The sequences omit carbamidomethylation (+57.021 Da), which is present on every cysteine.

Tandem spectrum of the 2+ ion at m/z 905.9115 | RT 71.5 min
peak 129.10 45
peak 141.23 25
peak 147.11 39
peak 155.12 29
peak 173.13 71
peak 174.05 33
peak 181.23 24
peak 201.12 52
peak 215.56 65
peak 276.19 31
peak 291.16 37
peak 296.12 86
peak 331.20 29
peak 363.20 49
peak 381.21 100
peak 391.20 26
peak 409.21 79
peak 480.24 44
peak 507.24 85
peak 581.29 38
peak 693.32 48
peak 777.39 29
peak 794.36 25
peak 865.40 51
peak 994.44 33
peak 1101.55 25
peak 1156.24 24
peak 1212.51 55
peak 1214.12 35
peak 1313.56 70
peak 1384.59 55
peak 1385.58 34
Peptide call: EPSLATW(diox)EATWSEGSK (90%)
Chemical formula: C79H115N19O30 | Monoisotopic mass: 1809.8057 Da | Precursor mass error: +1.5 ppm | Explained intensity: 62% | Backbone bonds with an ion: 10 of 15 | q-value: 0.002
Interpreted peaks:
  147.11 y1
  291.16 y3
  507.24 y5
  693.32 y6
  794.36 y7
  865.40 y8
  994.44 y9
  1212.51 y10
  1313.56 y11
  1384.59 y12
  129.10 y1-H2O
  296.12 b3-H2O
  409.21 b4-H2O
  480.24 b5-H2O
  581.29 b6-H2O
  173.13 internal SL-CO
  201.12 internal SL

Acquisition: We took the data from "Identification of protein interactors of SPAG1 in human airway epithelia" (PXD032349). The sample originates from Homo sapiens. Protease used: trypsin. How were the spectra acquired? On Q Exactive HF, using HCD.